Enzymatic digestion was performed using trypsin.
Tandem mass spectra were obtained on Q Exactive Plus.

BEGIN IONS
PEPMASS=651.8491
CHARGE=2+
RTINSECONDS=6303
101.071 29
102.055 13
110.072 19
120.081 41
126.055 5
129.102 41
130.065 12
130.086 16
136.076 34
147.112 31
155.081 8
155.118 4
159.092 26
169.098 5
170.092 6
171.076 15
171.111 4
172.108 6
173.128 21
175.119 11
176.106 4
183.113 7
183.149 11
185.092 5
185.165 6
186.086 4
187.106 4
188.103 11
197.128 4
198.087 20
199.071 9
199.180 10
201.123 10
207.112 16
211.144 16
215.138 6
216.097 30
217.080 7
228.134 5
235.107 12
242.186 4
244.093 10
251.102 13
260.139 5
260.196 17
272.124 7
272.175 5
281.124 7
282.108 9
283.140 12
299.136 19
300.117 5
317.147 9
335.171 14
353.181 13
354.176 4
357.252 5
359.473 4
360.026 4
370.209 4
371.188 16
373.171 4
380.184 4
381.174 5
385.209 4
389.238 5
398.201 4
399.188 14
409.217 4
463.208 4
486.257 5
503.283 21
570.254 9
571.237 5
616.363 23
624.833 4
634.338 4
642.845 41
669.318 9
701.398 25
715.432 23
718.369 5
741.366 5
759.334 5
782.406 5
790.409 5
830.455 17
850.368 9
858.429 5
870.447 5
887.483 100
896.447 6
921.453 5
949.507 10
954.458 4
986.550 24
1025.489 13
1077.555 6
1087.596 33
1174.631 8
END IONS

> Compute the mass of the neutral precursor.
It is 1301.684 Da, since (m/z − 1.00728) × 2 gives that value.

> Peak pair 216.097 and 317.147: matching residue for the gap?
Gap 101.050: threonine (T), residue mass 101.048.

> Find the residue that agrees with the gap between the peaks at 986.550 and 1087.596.
Here the gap is 101.046, a match for threonine (T) with its residue mass of 101.048.

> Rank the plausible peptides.
QSTVGDVINELK
Confidence: firm, 99%

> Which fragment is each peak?
101.071 [a1], 102.055 [immonium E], 129.102 [y1-H2O], 130.086 [y1-NH3], 147.112 [y1], 173.128 [int(TV-CO)], 183.113 [int(TV-H2O)], 188.103 [a2], 198.087 [b2-H2O], 199.071 [b2-NH3], 201.123 [int(TV)], 216.097 [b2], 228.134 [int(IN)], 242.186 [y2-H2O], 244.093 [int(NE)], 260.196 [y2], 272.124 [int(VGD)], 299.136 [b3-H2O], 300.117 [b3-NH3], 317.147 [b3], 373.171 [int(TVGD)], 385.209 [int(GDVI)], 389.238 [y3], 398.201 [b4-H2O], 399.188 [b4-NH3], 486.257 [y4-NH3], 503.283 [y4], 570.254 [b6-H2O], 571.237 [b6-NH3], 616.363 [y5], 642.845 [precursor-H2O++], 669.318 [b7-H2O], 715.432 [y6], 782.406 [b8-H2O], 830.455 [y7], 870.447 [y8-NH3], 887.483 [y8], 896.447 [b9-H2O], 986.550 [y9], 1025.489 [b10-H2O], 1087.596 [y10], 1174.631 [y11]

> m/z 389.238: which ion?
The annotation at m/z 389.238 is y3, which stands for the last 3 residues (ELK), charge 1+.

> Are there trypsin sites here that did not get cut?
None present.

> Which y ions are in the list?
y1, y2, y3, y4, y5, y6, y7, y8, y9, y10 and y11.